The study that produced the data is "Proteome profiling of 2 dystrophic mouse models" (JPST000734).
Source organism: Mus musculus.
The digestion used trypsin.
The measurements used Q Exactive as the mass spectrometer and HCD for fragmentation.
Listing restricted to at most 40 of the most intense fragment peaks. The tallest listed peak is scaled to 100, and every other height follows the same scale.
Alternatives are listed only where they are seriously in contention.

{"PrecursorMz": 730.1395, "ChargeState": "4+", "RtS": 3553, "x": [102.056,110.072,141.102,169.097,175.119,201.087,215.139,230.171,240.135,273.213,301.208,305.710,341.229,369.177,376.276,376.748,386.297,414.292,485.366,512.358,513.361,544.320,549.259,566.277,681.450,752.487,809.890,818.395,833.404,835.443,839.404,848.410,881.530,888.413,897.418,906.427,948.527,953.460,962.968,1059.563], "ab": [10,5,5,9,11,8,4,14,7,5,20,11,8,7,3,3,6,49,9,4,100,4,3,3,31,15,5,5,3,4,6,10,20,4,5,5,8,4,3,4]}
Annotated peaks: 102.056: Imm-E | 110.072: Imm-H | 141.102: internal PA-CO | 169.097: internal PA | 175.119: y1 | 201.087: internal AE | 230.171: intact tag | 240.135: internal PAA | 273.213: a1 | 301.208: b1 | 369.177: internal PAAE | 386.297: a2 | 414.292: b2 | 485.366: a3 | 513.361: b3 | 544.320: y4 | 549.259: y8-H2O++ | 681.450: b5 | 752.487: b6 | 835.443: y6 | 839.404: y14-H2O++ | 848.410: y14++ | 881.530: b7 | 897.418: y15-NH3++ | 948.527: y7 | 953.460: y16-H2O++
Top candidate: [TMT6plex]-ALVPAAELLDSGVISHELYQQLQR with a calcium ion in place of two protons (+37.947 Da) (unlocalised)
Probability correct: 0.40
Precursor neutral mass: 2916.529 Da